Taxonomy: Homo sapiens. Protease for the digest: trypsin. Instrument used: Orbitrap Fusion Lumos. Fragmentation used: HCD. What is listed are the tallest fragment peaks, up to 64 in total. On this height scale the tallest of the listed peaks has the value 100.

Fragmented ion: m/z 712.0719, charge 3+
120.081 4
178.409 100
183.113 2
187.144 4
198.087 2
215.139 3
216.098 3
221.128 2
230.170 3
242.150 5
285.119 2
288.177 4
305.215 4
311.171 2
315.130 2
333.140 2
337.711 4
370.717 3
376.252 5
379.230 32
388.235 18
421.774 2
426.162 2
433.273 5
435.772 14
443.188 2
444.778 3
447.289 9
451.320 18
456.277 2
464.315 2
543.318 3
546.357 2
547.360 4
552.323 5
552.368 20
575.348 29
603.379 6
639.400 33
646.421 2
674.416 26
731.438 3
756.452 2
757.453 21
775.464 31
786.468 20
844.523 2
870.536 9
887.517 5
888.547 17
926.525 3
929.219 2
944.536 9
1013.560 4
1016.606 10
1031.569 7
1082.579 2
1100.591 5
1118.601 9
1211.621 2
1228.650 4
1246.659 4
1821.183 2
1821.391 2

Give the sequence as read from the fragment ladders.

The 3+ precursor at m/z 712.0719 corresponds to a neutral mass of 2133.194 Da.

y series from the C-terminal end, starting value H2O + H+ (19.018):
y1 451.320: +432.302 = K(+304.21)
y2 552.368: +101.048 = T
y3 639.400: +87.032 = S
y4 786.468: +147.068 = F
y5 887.517: +101.049 = T
y6 944.536: +57.019 = G
y7 1031.569: +87.033 = S
y8 1118.601: +87.032 = S
y9 1246.659: +128.058 = Q
From the final y ion to the whole peptide (MH+): 887.54 = an open gap

The b ions, taken from the N-terminus, build up from a proton (1.007):
b1 376.252: +375.245 = A with the terminal +304.21
b2 447.289: +71.037 = A
b3 575.348: +128.059 = Q
b4 674.416: +99.068 = V
b5 775.464: +101.048 = T
b6 888.547: +113.083 = L/I
b7 1016.606: +128.059 = Q

Result: [TMTpro]-AAQVTIQSSGTFSTK[TMTpro], 2133.193 Da (calculated). Caveat: nothing in these steps tells L from I.

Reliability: very high
Fragment ions: y1 (451.32) | y2 (552.37) | y3 (639.40) | y4 (786.47) | y5 (887.52) | y6 (944.54) | y7 (1031.57) | y8 (1118.60) | y9 (1246.66) | b1 (376.25) | b2 (447.29) | b3 (575.35) | b4 (674.42) | b5 (775.46) | b6 (888.55) | b7 (1016.61) | y6-H2O (926.53) | y7-H2O (1013.56) | y8-H2O (1100.59) | y9-H2O (1228.65) | b5-H2O (757.45) | b6-H2O (870.54) | a4 (646.42) | TI-CO internal (187.14) | QS-H2O internal (198.09) | TI internal (215.14) | QS internal (216.10) | IQ internal (242.15) | SSGT internal (333.14) | imm(F) (120.08) | tag ion (305.22)